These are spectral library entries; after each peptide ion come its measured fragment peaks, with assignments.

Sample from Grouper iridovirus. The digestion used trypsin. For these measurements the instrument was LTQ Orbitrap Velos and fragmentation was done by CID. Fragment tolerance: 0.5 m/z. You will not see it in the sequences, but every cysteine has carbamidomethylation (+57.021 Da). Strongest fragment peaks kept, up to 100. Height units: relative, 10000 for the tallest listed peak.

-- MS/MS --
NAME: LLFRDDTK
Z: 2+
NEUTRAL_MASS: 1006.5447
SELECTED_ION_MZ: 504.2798
#Peak m/z;Relative intensity;annotation
157.17;371;
185.05;1114;
199.08;399;
227.22;338;b(2)
230.28;1149;y(2)-H2O
231.12;379;
244.27;305;
248.14;4331;y(2)
249.24;468;
256.20;379;
258.28;686;
281.17;465;
282.26;828;
327.36;340;
355.29;456;
357.24;319;
363.23;533;y(3)
374.20;570;b(3)
391.31;487;
394.90;356;
398.84;293;
411.84;267;
416.21;667;
434.22;282;
441.33;349;
442.23;581;
447.74;551;
448.57;298;
451.64;410;
452.55;309;
455.04;526;
459.34;676;
461.48;477;
465.94;316;
467.15;407;
468.21;332;
469.27;419;
470.31;606;
471.29;332;
473.43;545;
476.47;1136;
481.65;488;
482.36;2534;
483.60;418;
485.25;554;
486.21;1965;
487.23;997;
488.35;473;
489.30;435;
490.37;295;
492.50;410;
494.11;909;
495.20;3530;precursor-H2O^2+
496.09;1071;
497.10;616;
497.87;374;
528.41;267;
532.35;276;
534.48;504;
537.50;621;
538.56;504;
553.13;278;
554.53;366;
558.19;350;
559.03;268;
561.17;484;
562.10;509;
568.48;747;
573.54;478;
592.99;331;
598.81;702;
599.93;344;
604.22;305;
604.91;370;
605.92;392;
609.71;598;
617.95;280;
618.85;356;
619.55;282;
624.79;329;
625.49;823;
626.42;782;
638.63;282;
645.43;1255;b(5)
646.50;344;b(5) 13C
650.03;505;
652.40;1243;
653.38;457;
689.46;268;
746.70;275;
749.33;435;
751.48;882;
752.49;304;
760.46;10000;b(6)
761.42;3357;b(6) 13C
781.43;818;y(6)
782.60;364;y(6) 13C
822.51;1936;
823.47;746;
861.50;648;b(7)
Match confidence: 95%